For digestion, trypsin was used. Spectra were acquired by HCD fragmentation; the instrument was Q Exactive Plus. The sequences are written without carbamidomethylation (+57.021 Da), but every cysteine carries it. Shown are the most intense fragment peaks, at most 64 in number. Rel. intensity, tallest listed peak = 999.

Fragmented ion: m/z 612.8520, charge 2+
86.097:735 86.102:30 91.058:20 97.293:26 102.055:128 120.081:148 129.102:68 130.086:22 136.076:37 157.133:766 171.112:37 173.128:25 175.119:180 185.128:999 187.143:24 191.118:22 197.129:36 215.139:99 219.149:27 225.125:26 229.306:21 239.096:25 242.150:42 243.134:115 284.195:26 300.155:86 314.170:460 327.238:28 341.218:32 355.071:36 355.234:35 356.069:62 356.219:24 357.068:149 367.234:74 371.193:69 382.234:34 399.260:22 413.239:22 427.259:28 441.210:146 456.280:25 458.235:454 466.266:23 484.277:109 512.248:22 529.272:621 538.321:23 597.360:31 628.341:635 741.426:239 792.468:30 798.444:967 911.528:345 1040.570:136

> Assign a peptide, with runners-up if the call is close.
ALELGLVAPGER
ID confidence: confident

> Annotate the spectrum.
imm(L/I) at 86.10, imm(E) at 102.06, a2+ at 157.13, internal LG at 171.11, y1+ at 175.12, b2+ at 185.13, internal LE-CO at 215.14, internal LE-H2O at 225.13, internal LE at 243.13, internal LGL at 284.20, internal ELG at 300.16, b3+ at 314.17, internal GLVA at 341.22, internal LEL at 356.22, a4+ at 399.26, internal LELG at 413.24, b4+ at 427.26, y4-NH3+ at 441.21, a5+ at 456.28, y4+ at 458.24, b5-H2O+ at 466.27, b5+ at 484.28, y5-NH3+ at 512.25, y5+ at 529.27, b6+ at 597.36, y6+ at 628.34, y7+ at 741.43, y8+ at 798.44, y9+ at 911.53, y10+ at 1040.57

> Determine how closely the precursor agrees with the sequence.
The m/z calculates to 612.8510, so the error is +1.7 ppm.

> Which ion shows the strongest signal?
That peak, m/z 185.128, is b2+: the first 2 residues (AL), charge 1+.

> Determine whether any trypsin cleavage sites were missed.
No missed sites.